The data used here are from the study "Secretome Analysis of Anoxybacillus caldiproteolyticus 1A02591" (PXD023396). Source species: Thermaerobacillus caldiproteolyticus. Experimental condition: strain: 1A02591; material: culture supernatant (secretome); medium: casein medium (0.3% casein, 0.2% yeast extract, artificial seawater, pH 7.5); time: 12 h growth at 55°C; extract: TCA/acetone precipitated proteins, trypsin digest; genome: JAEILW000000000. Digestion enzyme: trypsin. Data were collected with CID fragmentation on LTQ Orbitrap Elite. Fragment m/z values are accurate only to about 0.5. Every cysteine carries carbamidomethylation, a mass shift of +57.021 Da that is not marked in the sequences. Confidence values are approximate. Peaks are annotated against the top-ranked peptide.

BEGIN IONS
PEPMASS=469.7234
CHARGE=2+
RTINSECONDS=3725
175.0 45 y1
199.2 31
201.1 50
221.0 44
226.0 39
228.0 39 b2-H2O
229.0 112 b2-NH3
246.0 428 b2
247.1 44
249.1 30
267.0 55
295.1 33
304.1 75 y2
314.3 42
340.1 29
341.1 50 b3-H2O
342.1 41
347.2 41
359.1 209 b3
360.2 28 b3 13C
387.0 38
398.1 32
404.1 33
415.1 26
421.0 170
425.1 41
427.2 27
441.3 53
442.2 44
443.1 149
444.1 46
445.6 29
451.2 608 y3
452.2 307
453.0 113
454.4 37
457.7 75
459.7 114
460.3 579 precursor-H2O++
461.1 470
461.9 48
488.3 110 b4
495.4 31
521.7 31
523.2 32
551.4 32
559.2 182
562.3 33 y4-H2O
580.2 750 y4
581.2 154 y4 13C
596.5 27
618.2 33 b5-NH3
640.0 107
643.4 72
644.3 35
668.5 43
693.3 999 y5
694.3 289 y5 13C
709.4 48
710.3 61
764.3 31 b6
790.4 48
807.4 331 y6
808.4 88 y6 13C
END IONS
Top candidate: MNLEFER, 99%
PTMs: none | Precursor error: -0.5 ppm | Intensity explained: 62% | Cleavages seen: 6 of 6 | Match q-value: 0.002 | Protein match: Aconitate hydratase (HNR31_003237, A0A7V9Z9G2) | Organism: Thermaerobacillus caldiproteolyticus | Observed mass: 937.432 Da